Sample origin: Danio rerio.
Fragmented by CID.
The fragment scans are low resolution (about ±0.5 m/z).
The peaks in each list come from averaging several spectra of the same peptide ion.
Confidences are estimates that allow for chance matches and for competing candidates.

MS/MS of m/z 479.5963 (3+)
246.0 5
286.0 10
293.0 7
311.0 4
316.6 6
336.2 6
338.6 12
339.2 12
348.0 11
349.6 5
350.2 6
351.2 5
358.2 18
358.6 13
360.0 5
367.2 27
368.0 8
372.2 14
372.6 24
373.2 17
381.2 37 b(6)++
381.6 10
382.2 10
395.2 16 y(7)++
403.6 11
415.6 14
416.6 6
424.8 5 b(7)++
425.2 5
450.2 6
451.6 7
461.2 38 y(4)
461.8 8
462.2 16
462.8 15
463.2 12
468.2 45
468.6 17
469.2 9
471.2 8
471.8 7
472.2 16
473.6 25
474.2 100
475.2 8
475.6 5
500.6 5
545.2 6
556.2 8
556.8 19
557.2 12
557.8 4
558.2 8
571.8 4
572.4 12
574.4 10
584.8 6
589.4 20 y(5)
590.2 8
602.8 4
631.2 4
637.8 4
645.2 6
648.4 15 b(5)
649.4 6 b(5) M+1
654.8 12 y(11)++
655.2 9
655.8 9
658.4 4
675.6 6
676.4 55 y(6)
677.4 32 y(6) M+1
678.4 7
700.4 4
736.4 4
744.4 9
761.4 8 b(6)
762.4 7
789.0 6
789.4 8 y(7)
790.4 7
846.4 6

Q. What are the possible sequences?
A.
1. KKDFEISQLNSK (confidence 0.99)

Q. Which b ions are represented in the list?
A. b5, b6 and b7.